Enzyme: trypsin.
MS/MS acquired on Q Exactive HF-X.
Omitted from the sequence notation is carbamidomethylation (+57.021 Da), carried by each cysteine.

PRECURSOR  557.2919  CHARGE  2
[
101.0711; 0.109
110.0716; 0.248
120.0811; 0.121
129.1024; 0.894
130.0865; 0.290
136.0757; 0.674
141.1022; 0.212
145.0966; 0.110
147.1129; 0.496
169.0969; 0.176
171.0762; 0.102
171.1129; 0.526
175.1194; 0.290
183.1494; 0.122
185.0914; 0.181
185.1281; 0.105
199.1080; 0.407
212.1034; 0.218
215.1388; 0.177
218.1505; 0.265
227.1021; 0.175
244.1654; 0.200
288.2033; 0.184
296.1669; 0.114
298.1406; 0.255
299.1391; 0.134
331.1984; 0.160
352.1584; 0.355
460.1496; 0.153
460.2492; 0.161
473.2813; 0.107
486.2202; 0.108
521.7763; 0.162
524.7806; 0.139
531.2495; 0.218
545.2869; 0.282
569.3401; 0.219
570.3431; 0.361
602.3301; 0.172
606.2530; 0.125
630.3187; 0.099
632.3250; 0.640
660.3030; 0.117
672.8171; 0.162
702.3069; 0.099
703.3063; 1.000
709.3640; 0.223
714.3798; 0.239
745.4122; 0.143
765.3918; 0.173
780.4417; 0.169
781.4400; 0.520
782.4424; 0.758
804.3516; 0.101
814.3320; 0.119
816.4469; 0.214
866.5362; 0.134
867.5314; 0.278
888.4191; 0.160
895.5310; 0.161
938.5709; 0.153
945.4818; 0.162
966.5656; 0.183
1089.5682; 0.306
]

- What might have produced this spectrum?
  APEALPSSVDK, confident

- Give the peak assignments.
  * 129.1024 = y_1-18
* 130.0865 = y_1-17
* 141.1022 = a_2
* 147.1129 = y_1
* 169.0969 = b_2
* 298.1406 = b_3
* 521.7763 = y_10^2
* 632.3250 = y_6
* 745.4122 = y_7
* 816.4469 = y_8
* 945.4818 = y_9

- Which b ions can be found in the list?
  b2 and b3.

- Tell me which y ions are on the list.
  y1, y6, y7, y8, y9 and y10.

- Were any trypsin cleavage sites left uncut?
  Zero missed sites.